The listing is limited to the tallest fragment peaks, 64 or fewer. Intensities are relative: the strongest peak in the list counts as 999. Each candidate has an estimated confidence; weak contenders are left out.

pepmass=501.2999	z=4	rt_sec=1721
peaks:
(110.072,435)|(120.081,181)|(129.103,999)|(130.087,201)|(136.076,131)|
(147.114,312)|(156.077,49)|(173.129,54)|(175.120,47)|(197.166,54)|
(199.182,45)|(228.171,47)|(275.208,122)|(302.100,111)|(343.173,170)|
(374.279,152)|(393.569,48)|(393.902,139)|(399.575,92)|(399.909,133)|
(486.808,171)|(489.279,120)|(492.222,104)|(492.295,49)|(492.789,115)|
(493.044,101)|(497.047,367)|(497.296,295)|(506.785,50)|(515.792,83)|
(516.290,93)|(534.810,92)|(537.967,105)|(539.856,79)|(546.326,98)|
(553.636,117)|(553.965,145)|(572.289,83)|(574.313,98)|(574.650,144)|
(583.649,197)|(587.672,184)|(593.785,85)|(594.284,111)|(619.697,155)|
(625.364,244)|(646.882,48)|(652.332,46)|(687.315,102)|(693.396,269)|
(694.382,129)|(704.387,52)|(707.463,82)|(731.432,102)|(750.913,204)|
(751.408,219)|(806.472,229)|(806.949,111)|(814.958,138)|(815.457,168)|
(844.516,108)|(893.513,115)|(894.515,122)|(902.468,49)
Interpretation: KLGLRPGIHHSLFGDVKK
Posterior probability: 99%
Alternative assignments: -
Modified residues: none; Molecular formula: C92H152N28O22; Error: +3.4 ppm; Backbone bonds with an ion: 10 of 17; Species: Homo sapiens; Observed mass: 2001.170 Da
Interpreted peaks:
* 110.072 = Imm-H
* 120.081 = Imm-F
* 129.103 = y1-18
* 130.087 = y1-17
* 147.114 = y1
* 275.208 = y2
* 374.279 = y3
* 399.575 = b11^3
* 399.909 = b11^3+i
* 486.808 = b9^2
* 497.047 = parent-17^4
* 497.296 = parent-17^4+i
* 506.785 = y9-18^2
* 515.792 = y9^2
* 516.290 = y9^2+i
* 546.326 = y5
* 587.672 = y16^3
* 625.364 = y17^3
* 646.882 = b12-17^2
* 693.396 = y6
* 806.472 = y7
* 814.958 = b15^2
* 815.457 = b15^2+i
* 893.513 = y8
* 894.515 = y8+i

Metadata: The material is from Homo sapiens. Digestion: trypsin. Tandem mass spectra were obtained by HCD.